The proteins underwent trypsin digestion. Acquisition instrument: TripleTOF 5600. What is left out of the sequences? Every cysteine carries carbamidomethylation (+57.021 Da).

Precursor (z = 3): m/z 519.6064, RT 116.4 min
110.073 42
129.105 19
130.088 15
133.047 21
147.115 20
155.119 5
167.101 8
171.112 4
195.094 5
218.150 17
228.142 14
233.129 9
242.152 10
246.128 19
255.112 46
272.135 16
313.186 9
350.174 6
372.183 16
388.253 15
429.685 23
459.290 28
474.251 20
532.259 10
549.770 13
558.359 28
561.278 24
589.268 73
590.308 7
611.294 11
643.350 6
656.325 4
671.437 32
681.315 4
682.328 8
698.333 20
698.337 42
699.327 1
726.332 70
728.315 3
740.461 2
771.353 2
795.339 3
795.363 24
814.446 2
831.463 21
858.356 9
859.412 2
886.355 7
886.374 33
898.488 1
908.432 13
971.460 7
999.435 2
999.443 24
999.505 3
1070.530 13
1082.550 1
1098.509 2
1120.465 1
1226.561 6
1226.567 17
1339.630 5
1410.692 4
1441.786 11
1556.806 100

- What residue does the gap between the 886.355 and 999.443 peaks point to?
  Delta = 113.088; match: leucine or isoleucine (L/I) (residue mass 113.084).

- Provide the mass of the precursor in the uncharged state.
  That works out to 1555.797 Da: (m/z − 1.00728) × 3.

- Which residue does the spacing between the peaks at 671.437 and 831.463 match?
  The gap comes to 160.026. The residue that fits is cysteine (C) with carbamidomethylation, residue mass 160.031.

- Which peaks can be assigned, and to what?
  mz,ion
110.073,imm. H
130.088,y1-NH3
147.115,y1
171.112,int VA
218.150,y2
255.112,b2-NH3
272.135,b2
313.186,int AGLA
388.253,y4
459.290,y5
532.259,b4
549.770,b9++
558.359,y6
561.278,a5
589.268,b5
643.350,y12++
671.437,y7
698.333,a6
726.332,b6
728.315,int PYGHCL
814.446,y8-NH3
831.463,y8
886.355,b7
999.443,b8
1098.509,b9
1226.567,b11
1410.692,b13
1441.786,y13

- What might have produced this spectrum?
  DRPYGHCLVAGLAK (high)

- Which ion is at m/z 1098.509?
  Ion b9 is the peak at m/z 1098.509: the first 9 residues (DRPYGHCLV), charge 1+.

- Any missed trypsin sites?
  No.

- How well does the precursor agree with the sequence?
  That is an error of +2.8 ppm, since the calculated m/z is 519.6049.